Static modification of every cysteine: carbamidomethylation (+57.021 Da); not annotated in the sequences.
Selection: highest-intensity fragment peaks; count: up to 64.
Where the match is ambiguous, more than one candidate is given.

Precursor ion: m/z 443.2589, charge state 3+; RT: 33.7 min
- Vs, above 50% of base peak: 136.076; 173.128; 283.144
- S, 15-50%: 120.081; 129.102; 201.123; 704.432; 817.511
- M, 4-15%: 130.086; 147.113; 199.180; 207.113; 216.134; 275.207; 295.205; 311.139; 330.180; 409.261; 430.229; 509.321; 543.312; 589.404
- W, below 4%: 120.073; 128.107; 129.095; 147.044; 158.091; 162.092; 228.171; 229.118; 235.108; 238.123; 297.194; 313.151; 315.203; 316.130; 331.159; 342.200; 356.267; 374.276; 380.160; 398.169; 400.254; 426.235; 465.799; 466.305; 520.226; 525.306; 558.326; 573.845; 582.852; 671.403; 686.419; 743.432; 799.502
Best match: YFSIIDSKVKK (99%)
PTMs: none
Chemical formula: C63H102N14O17
Mass error: +0.1 ppm
Explained intensity: 91%
Protein match: Protein adenylyltransferase FICD (FICD, Q9BVA6)
Species: Homo sapiens
Observed mass: 1326.755 Da
Annotation:
120.08  imm. F
129.10  y1-H2O+
130.09  y1-NH3+
136.08  imm. Y
147.11  y1+
173.13  internal-SI-CO
201.12  internal-SI
207.11  internal-FS-CO
216.13  internal-SK
228.17  internal-KV
229.12  internal-ID
235.11  internal-FS
275.21  y2+
283.14  a2+
295.21  y5++
297.19  internal-SKV-H2O
311.14  b2+
313.15  internal-DSK-H2O
315.20  internal-SKV
331.16  internal-DSK
342.20  internal-IID
356.27  y3-H2O+
374.28  y3+
380.16  b3-H2O+
398.17  b3+
400.25  y7-H2O++
409.26  y7++
430.23  internal-DSKV
465.80  y8++
509.32  y9++
573.85  y10-H2O++
582.85  y10++
589.40  y5+
686.42  y6-H2O+
704.43  y6+
799.50  y7-H2O+
817.51  y7+

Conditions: Source species: Homo sapiens. Digestion protease: trypsin. The method of fragmentation was HCD.